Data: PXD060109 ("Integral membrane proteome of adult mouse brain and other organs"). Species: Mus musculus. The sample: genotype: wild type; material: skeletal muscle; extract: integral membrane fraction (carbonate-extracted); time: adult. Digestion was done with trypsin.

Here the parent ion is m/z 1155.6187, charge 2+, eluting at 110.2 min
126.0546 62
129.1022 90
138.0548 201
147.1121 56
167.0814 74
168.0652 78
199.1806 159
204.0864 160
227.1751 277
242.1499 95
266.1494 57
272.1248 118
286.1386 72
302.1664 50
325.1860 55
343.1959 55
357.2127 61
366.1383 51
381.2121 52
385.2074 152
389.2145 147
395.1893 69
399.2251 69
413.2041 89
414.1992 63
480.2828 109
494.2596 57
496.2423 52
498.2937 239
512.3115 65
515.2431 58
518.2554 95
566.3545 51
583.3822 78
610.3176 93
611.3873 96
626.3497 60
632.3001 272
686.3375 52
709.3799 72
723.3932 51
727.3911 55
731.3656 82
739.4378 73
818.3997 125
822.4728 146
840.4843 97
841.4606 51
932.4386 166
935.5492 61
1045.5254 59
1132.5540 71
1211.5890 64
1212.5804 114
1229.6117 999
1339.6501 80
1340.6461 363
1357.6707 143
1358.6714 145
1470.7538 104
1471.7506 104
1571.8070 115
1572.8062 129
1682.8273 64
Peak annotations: 147.1121 (y1 +K); 389.2145 (y4 +GGQ); 518.2554 (y5 +E); 632.3001 (y6 +N); 731.3656 (y7 +V); 818.3997 (y8 +S); 932.4386 (y9 +N); 1045.5254 (y10 +L); 1132.5540 (y11 +S); 1229.6117 (y12 +P); 1357.6707 (y13 +Q); 1470.7538 (y14 +I); 1571.8070 (y15 +T); 227.1751 (b2 +LL); 498.2937 (b5 +VGD); 739.4378 (b7 +IQ); 840.4843 (b8 +T); 129.1022 (y1-18); 1211.5890 (y12-18); 1212.5804 (y12-17); 1339.6501 (y13-18); 1340.6461 (y13-17); 1682.8273 (y16-17); 480.2828 (b5-18); 822.4728 (b8-18); 935.5492 (b9-18); 199.1806 (a2); 242.1499 (int(IQ)); 272.1248 (int(VGD)); 286.1386 (int(GDI)); 325.1860 (int(IQT-18)); 343.1959 (int(IQT)); 385.2074 (int(LVGD)); 414.1992 (int(GDIQ)); 1358.6714 (y13 isotope); 1471.7506 (y14 isotope); 1572.8062 (y15 isotope)
Leading candidate: LLVGDIQTIQPSLNSVNEGGQK (0.99)
Modified residues: none; Chemical formula: C99H168N28O35; Calculated mass: 2309.2227 Da; Precursor error: +0.1 ppm; Share of listed intensity explained: 73%; Cleavages seen: 15 of 21; Precursor neutral mass: 2309.223 Da; Residues whose order the peaks leave open: V3-D5, I6-Q7, G19-Q21